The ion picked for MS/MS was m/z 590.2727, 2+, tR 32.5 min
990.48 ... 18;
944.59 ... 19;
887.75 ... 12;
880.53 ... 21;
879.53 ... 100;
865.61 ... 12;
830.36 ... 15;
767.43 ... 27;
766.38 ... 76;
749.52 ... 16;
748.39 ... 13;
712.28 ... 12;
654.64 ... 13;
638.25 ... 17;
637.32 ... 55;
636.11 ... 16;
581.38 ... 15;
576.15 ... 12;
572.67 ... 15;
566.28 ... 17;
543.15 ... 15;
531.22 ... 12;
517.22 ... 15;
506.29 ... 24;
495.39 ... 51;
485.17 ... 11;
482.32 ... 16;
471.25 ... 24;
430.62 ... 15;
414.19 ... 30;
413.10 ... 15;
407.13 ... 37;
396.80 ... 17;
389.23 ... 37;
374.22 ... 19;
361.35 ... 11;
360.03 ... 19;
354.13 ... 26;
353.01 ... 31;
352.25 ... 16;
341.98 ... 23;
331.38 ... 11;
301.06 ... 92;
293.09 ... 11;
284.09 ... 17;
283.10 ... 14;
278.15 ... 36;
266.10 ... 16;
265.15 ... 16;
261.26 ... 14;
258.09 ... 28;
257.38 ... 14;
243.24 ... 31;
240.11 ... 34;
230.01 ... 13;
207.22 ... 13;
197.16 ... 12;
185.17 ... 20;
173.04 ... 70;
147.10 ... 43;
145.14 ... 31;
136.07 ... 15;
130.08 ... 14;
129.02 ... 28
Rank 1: [Carbamyl]-EQLEMVEMK
Assignment confidence: 90%
Mass error: -0.3 ppm | Matched intensity: 52% | Bonds covered: 8 of 8 | Protein's organism: Mus musculus | Measured neutral mass: 1178.531 Da | Order not shown by the fragments: none
Explained peaks:
* 879.53 = y7
* 301.06 = b2
* 766.38 = y6
* 173.04 = b1
* 637.32 = y5
* 147.10 = y1
* 407.13 = y3
* 389.23 = y3-H2O
* 278.15 = y2
* 145.14 = a1
* 414.19 = b3
* 129.02 = y1-H2O
* 767.43 = y6 isotope
* 506.29 = y4
* 880.53 = y7 isotope
* 990.48 = y8-NH3
* 284.09 = b2-NH3
* 638.25 = y5 isotope
* 581.38 = p-H2O++
* 543.15 = b4
* 283.10 = b2-H2O

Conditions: Taxon: Mus musculus. The sample: strain: C57BL/6J; material: sciatic nerve myelin fraction (pooled nerves); extract: myelin isolated by sucrose gradient ultracentrifugation. The digestion used trypsin. How were the spectra acquired? On Orbitrap Fusion Lumos, using HCD. Expect fragment mass errors of up to 0.5 m/z.